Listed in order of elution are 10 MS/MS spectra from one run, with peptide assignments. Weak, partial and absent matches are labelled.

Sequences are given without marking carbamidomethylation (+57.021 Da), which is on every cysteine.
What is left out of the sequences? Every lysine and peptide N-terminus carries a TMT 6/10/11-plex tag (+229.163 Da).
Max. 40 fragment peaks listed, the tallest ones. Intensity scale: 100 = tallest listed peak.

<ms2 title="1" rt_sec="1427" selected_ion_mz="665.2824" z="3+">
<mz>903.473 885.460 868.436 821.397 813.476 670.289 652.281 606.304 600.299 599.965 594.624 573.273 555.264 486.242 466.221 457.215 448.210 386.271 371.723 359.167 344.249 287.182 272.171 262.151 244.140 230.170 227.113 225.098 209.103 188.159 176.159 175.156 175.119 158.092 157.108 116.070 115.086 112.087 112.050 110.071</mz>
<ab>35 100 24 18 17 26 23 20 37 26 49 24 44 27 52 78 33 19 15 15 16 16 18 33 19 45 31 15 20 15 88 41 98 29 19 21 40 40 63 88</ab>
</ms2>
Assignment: S[+79.9663]RESVDSRDS[+79.9663]SHSR, less likely, 35%; or S[+79.9663]RESVDS[+79.9663]RDSSHSR, less likely, 25%; or SRES[+79.9663]VDSRDS[+79.9663]SHSR, less likely, 10%; or SRES[+79.9663]VDS[+79.9663]RDSSHSR, less likely, 10%
Observed mass: 1992.825 Da
Ion assignments for the leading candidate:
  110.071 immonium H
  112.087 immonium R-NH3
  157.108 y1-H2O+
  158.092 y1-NH3+
  175.119 y1+
  230.170 tag ion
  244.140 y2-H2O+
  262.151 y2+
  359.167 internal-DSR
  457.215 y8-H3PO4++
  486.242 y4+
  555.264 y5-H3PO4+
  670.289 y6-H3PO4+
  885.460 b6-H3PO4+

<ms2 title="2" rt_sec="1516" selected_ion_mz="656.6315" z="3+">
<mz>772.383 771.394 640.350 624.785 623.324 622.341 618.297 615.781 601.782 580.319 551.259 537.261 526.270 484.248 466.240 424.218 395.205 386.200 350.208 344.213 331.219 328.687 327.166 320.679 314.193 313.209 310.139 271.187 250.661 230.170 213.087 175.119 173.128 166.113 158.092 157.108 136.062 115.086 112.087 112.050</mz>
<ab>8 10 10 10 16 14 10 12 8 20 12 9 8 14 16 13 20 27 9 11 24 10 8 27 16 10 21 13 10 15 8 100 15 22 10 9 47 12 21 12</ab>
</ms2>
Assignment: NRSS[+79.9663]DGGSEEPPDRR, about even, 50%; or NRS[+79.9663]SDGGSEEPPDRR, less likely, 30%; or NRSSDGGS[+79.9663]EEPPDRR, less likely, 15%
Observed mass: 1966.873 Da
Ion assignments for the leading candidate:
  112.087 immonium R-NH3
  157.108 y1-H2O+
  158.092 y1-NH3+
  166.113 y2++
  175.119 y1+
  213.087 internal-PD
  230.170 tag ion
  250.661 b2++
  310.139 internal-PPD
  313.209 y2-H2O+
  314.193 y2-NH3+
  320.679 y5++
  328.687 b4-H3PO4++
  331.219 y2+
  344.213 b1+
  386.200 b5-H3PO4++
  466.240 internal-PPDR
  526.270 y4-NH3+
  551.259 b9-H3PO4++
  615.781 b10-H3PO4++
  622.341 y5-H2O+
  623.324 y5-NH3+
  640.350 y5+
  771.394 b5-H3PO4+

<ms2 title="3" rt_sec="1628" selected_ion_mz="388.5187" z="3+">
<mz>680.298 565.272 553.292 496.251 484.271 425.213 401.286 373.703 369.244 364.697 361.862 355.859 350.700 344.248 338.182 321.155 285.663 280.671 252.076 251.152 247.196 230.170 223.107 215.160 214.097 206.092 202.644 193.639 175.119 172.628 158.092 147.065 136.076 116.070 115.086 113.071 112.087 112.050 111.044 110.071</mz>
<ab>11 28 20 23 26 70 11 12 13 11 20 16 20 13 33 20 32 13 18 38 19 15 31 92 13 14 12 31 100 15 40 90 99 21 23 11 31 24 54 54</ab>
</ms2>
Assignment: RDS[+79.9663]ASYR, almost certain, 99%
Elemental formula: C42[13C]4H76N14[15N]O18P
Observed mass: 1162.534 Da
Ion assignments:
  112.087 immonium R-NH3
  136.076 immonium Y
  158.092 y1-NH3+
  175.119 y1+
  193.639 b1++
  230.170 tag ion
  251.152 b2++
  285.663 b3-H3PO4++
  321.155 y2-NH3+
  338.182 y2+
  355.859 precursor-H3PO4+++
  364.697 b5-H3PO4++
  425.213 y3+
  484.271 b2-NH3+
  496.251 y4+
  565.272 y5-H3PO4+
  680.298 y6-H3PO4+

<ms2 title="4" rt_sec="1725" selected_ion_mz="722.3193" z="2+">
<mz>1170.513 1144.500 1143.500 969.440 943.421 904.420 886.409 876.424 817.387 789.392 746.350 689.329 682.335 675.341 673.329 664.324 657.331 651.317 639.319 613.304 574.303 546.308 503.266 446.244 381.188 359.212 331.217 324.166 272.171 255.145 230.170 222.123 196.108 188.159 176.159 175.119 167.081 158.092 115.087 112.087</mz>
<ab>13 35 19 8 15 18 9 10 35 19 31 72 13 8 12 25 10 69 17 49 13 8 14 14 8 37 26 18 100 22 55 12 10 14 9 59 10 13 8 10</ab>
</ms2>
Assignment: ESGADGASTS[+79.9663]PR, highly likely, 95%
Elemental formula: C51[13C]4H92N16[15N]O26P
Observed mass: 1442.624 Da
Ion assignments:
  112.087 immonium R-NH3
  158.092 y1-NH3+
  175.119 y1+
  230.170 tag ion
  255.145 y2-NH3+
  272.171 y2+
  331.217 a1+
  359.212 b1+
  446.244 b2+
  503.266 b3+
  546.308 a4+
  574.303 b4+
  657.331 y7-H3PO4+
  673.329 precursor-H3PO4++
  689.329 b5+
  746.350 b6+
  789.392 a7+
  817.387 b7+
  876.424 a8+
  886.409 b8-H2O+
  904.420 b8+

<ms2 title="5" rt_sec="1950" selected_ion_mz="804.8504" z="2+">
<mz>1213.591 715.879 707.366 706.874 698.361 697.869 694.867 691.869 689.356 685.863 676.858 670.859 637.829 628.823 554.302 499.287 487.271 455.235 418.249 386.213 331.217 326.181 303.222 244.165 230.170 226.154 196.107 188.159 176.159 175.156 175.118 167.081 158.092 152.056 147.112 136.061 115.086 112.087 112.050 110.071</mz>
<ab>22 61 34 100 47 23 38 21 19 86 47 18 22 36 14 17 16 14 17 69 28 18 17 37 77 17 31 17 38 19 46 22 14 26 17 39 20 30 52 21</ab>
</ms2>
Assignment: TSS[+79.9663]SERVS[+79.9663]PGGR, about even, 55%; or TSSS[+79.9663]ERVS[+79.9663]PGGR, about even, 40%
Observed mass: 1607.686 Da
Ion assignments for the leading candidate:
  112.087 immonium R-NH3
  158.092 y1-NH3+
  175.118 y1+
  230.170 tag ion
  303.222 a1+
  331.217 b1+
  386.213 y4+
  418.249 b2+
  455.235 y5-H3PO4+
  487.271 b3-H3PO4+
  554.302 y6-H3PO4+

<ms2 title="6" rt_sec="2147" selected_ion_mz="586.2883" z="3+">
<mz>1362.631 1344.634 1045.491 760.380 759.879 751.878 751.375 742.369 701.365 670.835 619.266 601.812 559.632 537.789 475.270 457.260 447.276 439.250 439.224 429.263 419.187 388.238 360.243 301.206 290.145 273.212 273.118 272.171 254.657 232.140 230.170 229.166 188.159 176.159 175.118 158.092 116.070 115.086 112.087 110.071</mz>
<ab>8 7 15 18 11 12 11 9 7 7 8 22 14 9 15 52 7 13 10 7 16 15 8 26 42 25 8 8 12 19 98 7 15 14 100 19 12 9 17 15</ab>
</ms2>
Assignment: ASS[+79.9663]PEKAEEDR, almost certain, 99%
Elemental formula: C64[13C]8H120N17[15N]2O29P
Observed mass: 1755.843 Da
Ion assignments:
  112.087 immonium R-NH3
  158.092 y1-NH3+
  175.118 y1+
  230.170 tag ion
  273.118 y2-NH3+
  273.212 a1+
  290.145 y2+
  301.206 b1+
  360.243 a2+
  388.238 b2+
  419.187 y3+
  457.260 b3-H3PO4+
  601.812 y8++
  619.266 y5+

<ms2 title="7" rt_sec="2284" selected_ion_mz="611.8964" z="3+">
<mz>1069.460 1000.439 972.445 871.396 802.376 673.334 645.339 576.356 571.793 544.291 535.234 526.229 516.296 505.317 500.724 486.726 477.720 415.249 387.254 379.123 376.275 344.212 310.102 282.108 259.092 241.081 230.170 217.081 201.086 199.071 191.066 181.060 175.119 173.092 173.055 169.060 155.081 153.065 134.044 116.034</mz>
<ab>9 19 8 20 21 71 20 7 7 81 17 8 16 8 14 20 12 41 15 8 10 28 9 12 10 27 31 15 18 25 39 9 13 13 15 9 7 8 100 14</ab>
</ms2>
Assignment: NAEEES[+79.9663]ESEAEEGD, highly likely, 95%
Elemental formula: C65[13C]4H106N16[15N]O39P
Observed mass: 1832.667 Da
Ion assignments:
  116.034 y1-H2O+
  134.044 y1+
  173.055 y2-H2O+
  173.092 internal-AE-CO
  191.066 y2+
  199.071 internal-ES-H2O
  201.086 internal-AE
  217.081 internal-ES
  230.170 tag ion
  241.081 internal-EE-H2O
  259.092 internal-EE
  344.212 b1+
  387.254 a2+
  415.249 b2+
  516.296 a3+
  544.291 b3+
  645.339 a4+
  673.334 b4+
  802.376 b5+
  871.396 b6-H3PO4+
  1000.439 b7-H3PO4+

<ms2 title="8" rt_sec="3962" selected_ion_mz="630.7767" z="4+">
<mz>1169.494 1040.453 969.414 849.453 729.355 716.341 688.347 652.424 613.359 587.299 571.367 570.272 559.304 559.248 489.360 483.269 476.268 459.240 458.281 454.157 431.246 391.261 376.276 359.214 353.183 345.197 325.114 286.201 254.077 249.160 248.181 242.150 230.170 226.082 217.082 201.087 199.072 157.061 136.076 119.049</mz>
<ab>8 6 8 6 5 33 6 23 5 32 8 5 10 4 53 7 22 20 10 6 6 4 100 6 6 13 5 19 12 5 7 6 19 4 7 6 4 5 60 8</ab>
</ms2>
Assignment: DNQES[+79.9663]S[+79.9663]DAELSSSEYIK, less likely, 15%; or DNQESS[+79.9663]DAELS[+79.9663]SSEYIK, less likely, 10%; or DNQES[+79.9663]SDAELS[+79.9663]SSEYIK, less likely, 10%; or DNQESS[+79.9663]DAELSS[+79.9663]SEYIK, less likely, 10%
Observed mass: 2519.078 Da
Ion assignments for the leading candidate:
  136.076 immonium Y
  199.072 internal-SE-H2O
  201.087 internal-AE
  217.082 internal-SE
  230.170 tag ion
  345.197 b1+
  376.276 y1+
  431.246 a2+
  459.240 b2+
  489.360 y2+
  559.304 a3+
  570.272 b3-NH3+
  587.299 b3+
  652.424 y3+
  688.347 a4+
  716.341 b4+

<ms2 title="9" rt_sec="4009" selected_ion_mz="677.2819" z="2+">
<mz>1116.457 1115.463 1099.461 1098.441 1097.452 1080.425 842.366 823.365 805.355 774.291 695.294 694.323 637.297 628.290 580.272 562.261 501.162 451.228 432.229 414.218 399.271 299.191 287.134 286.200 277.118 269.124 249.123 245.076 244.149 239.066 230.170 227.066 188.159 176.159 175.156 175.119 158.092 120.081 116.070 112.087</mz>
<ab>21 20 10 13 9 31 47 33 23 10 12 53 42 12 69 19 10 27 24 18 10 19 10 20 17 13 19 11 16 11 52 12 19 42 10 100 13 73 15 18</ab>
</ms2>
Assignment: S[+79.9663]DFDEFER, almost certain, 99%
Elemental formula: C53[13C]4H82N12[15N]O23P
Observed mass: 1352.549 Da
Ion assignments:
  112.087 immonium R-NH3
  120.081 immonium F
  158.092 y1-NH3+
  175.119 y1+
  227.066 internal-DE-H2O
  230.170 tag ion
  245.076 internal-DE
  249.123 internal-EF-CO
  277.118 internal-EF
  287.134 y2-NH3+
  414.218 b2-H3PO4+
  451.228 y3+
  562.261 y4-H2O+
  580.272 y4+
  628.290 precursor-H3PO4++
  695.294 y5+
  774.291 b4+
  805.355 b5-H3PO4+
  842.366 y6+

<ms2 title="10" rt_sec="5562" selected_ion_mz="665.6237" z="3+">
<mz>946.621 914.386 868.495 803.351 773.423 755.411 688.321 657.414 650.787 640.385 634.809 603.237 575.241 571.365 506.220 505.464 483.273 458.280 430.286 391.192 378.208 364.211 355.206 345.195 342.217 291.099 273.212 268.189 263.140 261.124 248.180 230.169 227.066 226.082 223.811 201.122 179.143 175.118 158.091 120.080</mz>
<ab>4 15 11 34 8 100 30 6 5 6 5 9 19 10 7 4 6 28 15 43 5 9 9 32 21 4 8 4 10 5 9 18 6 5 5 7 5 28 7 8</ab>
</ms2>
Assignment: DLLS[+79.9663]DLQDIS[+79.9663]DSER, almost certain, 99%
Elemental formula: C73[13C]4H130N19[15N]O37P2
Observed mass: 1993.849 Da
Ion assignments:
  158.091 y1-NH3+
  175.118 y1+
  230.169 tag ion
  345.195 b1+
  391.192 y3+
  430.286 a2+
  458.280 b2+
  506.220 y4+
  571.365 b3+
  575.241 y5-H3PO4+
  640.385 b4-H3PO4+
  688.321 y6-H3PO4+
  755.411 b5-H3PO4+
  803.351 y7-H3PO4+
  868.495 b6-H3PO4+

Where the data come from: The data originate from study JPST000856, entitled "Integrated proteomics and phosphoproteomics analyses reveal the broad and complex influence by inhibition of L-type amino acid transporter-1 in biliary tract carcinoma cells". Biological source: Homo sapiens. The sample: strain: KKU-100; material: biliary tract cancer cells; extract: IMAC phosphopeptide enrichment. Enzyme: trypsin. Recorded on Q Exactive.